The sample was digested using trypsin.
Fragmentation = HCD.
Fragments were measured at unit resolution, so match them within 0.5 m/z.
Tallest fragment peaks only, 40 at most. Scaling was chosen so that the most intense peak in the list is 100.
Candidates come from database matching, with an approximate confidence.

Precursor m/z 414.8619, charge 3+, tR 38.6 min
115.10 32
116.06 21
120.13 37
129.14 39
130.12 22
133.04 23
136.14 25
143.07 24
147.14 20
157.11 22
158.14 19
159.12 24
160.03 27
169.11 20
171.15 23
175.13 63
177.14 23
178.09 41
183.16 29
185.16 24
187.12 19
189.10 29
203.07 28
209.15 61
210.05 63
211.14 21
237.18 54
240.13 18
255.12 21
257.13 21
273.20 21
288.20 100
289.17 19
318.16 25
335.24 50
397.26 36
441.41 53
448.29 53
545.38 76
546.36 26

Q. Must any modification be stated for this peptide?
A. Yes; carbamidomethylation on C3 and carbamidomethylation on C9.

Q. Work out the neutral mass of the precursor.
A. Subtract 1.00728 from the m/z and multiply the result by 3: 1241.564 Da.

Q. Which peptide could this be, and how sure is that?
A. HVC(+57.02)VSDPLC(+57.02)R
Confidence: 0.99

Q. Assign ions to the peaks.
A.
175.13: y1
335.24: y2
448.29: y3
545.38: y4
273.20: y4²⁺
237.18: b2
397.26: b3
318.16: y2-NH3
209.15: a2
546.36: y4+i

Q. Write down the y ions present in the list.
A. y1, y2, y3 and y4.

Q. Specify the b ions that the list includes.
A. b2 and b3.

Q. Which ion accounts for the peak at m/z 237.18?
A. At m/z 237.18 the ion is b2, which denotes the first 2 residues (HV), charge 1+.